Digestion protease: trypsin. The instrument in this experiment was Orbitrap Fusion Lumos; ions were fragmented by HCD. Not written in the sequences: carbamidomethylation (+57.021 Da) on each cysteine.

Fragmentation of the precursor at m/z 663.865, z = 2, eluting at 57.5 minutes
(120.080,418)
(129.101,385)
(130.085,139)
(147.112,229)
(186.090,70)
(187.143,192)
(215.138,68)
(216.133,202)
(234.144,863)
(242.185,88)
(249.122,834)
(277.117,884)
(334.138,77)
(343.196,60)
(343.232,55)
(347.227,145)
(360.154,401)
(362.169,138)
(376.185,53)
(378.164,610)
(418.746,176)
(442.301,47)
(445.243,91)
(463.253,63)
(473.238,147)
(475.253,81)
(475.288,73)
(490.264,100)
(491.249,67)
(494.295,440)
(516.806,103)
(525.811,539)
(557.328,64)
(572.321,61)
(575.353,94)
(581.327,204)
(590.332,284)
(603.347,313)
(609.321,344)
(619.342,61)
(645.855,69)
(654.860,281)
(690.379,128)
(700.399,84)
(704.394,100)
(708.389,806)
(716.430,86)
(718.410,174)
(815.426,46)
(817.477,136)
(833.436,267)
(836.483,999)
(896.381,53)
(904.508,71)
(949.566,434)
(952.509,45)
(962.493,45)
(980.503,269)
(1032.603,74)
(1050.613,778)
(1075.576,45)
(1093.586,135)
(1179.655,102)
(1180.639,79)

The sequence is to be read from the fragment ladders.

The 2+ precursor ion, m/z 663.865, has neutral mass 1325.715 Da.

Here is the y series, read from the C-terminus and starting from water plus a proton (19.018):
y1 147.112: +128.094 = K
y2 234.144: +87.032 = S
y3 347.227: +113.083 = L/I
y4 494.295: +147.068 = F
y5 609.321: +115.026 = D
y6 708.389: +99.068 = V
y7 836.483: +128.094 = K
y8 949.566: +113.083 = L/I
y9 1050.613: +101.047 = T
y10 1179.655: +129.042 = E
Between the last y ion and the whole peptide (MH+): 147.07 = F

b ions in order from the N-terminus, measured from a proton (1.007):
b2 277.117: +276.110 = a gap (could be E + F, in either order)
b3 378.164: +101.047 = T
b4 491.249: +113.085 = L/I
b5 619.342: +128.093 = K
b6 718.410: +99.068 = V
b7 833.436: +115.026 = D
b8 980.503: +147.067 = F
b9 1093.586: +113.083 = L/I
MH+ less water exceeds the last b ion by 215.13, corresponding to a gap (could be K + S, in either order)

The spectrum is assigned to FETLKVDFLSK, calculated mass 1325.723 Da. Telling L from I takes more than these masses.

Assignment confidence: very strong
Explained peaks: 120.080: immonium F, 129.101: y1-H2O+, 130.085: y1-NH3+, 147.112: y1+, 187.143: int. TL-CO, 215.138: int. TL, 216.133: y2-H2O+, 234.144: y2+, 242.185: int. LK, 249.122: a2+, 277.117: b2+, 343.196: int. KVD, 343.232: int. TLK, 347.227: y3+, 360.154: b3-H2O+, 362.169: int. VDF, 376.185: int. DFL, 378.164: b3+, 418.746: y7++, 442.301: int. TLKV, 463.253: a4+, 473.238: b4-H2O+, 475.253: int. VDFL, 475.288: y8++, 490.264: int. KVDF, 491.249: b4+, 494.295: y4+, 516.806: y9-H2O++, 525.811: y9++, 581.327: y10-H2O++, 590.332: y10++, 609.321: y5+, 619.342: b5+, 654.860: parent-H2O++, 690.379: y6-H2O+, 700.399: b6-H2O+, 708.389: y6+, 718.410: b6+, 815.426: b7-H2O+, 833.436: b7+, 836.483: y7+, 949.566: y8+, 952.509: a8+, 962.493: b8-H2O+, 980.503: b8+, 1032.603: y9-H2O+, 1050.613: y9+, 1075.576: b9-H2O+, 1093.586: b9+, 1179.655: y10+